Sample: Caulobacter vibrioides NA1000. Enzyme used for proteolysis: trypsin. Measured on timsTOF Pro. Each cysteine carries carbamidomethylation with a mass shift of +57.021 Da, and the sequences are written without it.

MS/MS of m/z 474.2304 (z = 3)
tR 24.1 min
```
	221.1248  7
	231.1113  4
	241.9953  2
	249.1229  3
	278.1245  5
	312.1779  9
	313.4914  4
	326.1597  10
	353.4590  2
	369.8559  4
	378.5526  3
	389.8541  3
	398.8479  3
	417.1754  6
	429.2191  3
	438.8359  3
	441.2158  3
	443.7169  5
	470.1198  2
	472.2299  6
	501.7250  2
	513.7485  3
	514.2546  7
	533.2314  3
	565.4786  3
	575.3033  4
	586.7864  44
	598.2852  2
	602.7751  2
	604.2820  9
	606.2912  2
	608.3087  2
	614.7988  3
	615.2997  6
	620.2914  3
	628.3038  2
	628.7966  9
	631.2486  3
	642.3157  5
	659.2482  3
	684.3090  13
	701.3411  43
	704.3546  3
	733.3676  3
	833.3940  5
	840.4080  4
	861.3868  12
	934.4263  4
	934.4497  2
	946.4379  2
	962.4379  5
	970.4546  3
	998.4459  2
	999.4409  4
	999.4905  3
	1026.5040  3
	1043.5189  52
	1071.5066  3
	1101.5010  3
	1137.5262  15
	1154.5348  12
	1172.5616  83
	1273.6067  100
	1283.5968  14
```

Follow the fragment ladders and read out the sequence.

A precursor at m/z 474.2304 with charge 3+ means a neutral mass of 1419.669 Da.

y ladder (C-terminus first), start = water + proton (19.018):
y2 312.1779: +293.1601 = tentatively H + R, order unknown
y3 441.2158: +129.0379 = E
y4 604.2820: +163.0662 = Y
y5 701.3411: +97.0591 = P
y7 1043.5189: +342.1778 = tentatively R + W, order unknown
y8 1172.5616: +129.0427 = E
y9 1273.6067: +101.0451 = T
MH+ exceeds the last y ion by 147.07, corresponding to F

Partial sequence: FTE{342.1778}PYE{293.1601}.

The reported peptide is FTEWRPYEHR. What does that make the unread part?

342.1778: WR, 342.180 by calculation
293.1601: HR, 293.160 by calculation
Its calculated mass is 1419.668 Da, and the precursor gives 1419.669.

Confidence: secure
Peak assignments:
1273.6067 → y9
1172.5616 → y8
1043.5189 → y7
586.7864 → y8++
701.3411 → y5
684.3090 → y5-NH3
1154.5348 → y8-H2O
604.2820 → y4
628.7966 → y9-NH3++
312.1779 → y2
221.1248 → a2
472.2299 → int(EWR)
417.1754 → int(TEW)
962.4379 → b7-H2O
840.4080 → y6-NH3
231.1113 → b2-H2O
441.2158 → y3
513.7485 → y7-NH3++
429.2191 → y6++
249.1229 → b2
1026.5040 → y7-NH3
628.3038 → y9-H2O++